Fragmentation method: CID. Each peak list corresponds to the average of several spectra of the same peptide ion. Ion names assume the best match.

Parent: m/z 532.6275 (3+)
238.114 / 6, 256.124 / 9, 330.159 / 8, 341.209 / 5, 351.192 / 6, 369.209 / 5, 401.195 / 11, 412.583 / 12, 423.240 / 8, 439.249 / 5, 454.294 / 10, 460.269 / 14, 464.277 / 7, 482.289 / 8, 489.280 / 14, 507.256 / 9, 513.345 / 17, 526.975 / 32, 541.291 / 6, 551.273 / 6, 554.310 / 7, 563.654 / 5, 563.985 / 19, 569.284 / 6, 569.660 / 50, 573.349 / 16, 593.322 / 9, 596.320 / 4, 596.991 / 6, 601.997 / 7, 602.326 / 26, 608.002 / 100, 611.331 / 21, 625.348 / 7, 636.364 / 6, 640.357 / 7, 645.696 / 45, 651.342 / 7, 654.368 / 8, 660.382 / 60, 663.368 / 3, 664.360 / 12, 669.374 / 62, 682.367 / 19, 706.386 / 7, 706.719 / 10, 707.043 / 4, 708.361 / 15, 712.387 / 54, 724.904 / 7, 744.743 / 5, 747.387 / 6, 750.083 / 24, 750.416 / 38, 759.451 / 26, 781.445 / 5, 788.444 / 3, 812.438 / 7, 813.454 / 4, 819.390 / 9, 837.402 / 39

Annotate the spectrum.
460.269,y4
573.349,y5 +L
660.382,y6 +S
759.451,y7 +V
651.342,b5
708.361,b6 +G
837.402,b7 +E
819.390,b7-H2O
330.159,internal-SLE
401.195,internal-SLEA

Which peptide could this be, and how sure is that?
KFFLDGEVSLEAIK
Match probability: 0.99

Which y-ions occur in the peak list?
y4, y5, y6 and y7.